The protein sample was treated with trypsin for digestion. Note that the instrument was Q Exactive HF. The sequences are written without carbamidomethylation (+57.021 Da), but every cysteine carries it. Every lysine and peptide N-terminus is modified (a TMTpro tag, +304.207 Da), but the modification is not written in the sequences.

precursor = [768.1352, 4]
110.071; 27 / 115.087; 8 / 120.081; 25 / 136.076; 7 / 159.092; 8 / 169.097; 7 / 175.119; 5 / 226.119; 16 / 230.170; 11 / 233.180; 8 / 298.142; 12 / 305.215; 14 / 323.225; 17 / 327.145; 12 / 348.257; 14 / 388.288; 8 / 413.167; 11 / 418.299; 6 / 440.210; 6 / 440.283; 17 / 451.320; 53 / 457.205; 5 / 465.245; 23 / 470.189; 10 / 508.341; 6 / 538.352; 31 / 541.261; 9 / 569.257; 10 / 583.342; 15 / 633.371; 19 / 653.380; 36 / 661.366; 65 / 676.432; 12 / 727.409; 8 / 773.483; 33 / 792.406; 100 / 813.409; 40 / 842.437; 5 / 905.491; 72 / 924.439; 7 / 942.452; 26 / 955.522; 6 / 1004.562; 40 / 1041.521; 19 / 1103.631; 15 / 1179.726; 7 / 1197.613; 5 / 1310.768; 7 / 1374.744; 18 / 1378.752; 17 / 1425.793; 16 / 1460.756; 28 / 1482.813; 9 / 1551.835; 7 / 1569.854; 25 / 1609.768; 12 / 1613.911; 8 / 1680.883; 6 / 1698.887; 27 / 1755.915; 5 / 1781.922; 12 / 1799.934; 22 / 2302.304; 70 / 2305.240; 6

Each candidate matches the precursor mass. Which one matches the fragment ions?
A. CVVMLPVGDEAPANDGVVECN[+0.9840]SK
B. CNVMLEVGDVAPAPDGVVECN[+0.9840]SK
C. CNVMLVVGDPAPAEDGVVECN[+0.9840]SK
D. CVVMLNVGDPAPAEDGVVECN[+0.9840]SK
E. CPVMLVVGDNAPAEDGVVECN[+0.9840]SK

E, i.e. CPVMLVVGDNAPAEDGVVECN[+0.9840]SK.

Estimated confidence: 99%
Fragment ions:
169.097 → int. AP
298.142 → int. PAE
305.215 → whole tag
413.167 → int. PAED
451.320 → y1
465.245 → b1
470.189 → int. PAEDG
538.352 → y2
569.257 → int. PAEDGV
633.371 → a3
653.380 → y3
661.366 → b3
792.406 → b4
813.409 → y4
905.491 → b5
924.439 → y5-H2O
942.452 → y5
1004.562 → b6
1041.521 → y6
1103.631 → b7
1197.613 → y8
1460.756 → b11
1609.768 → y12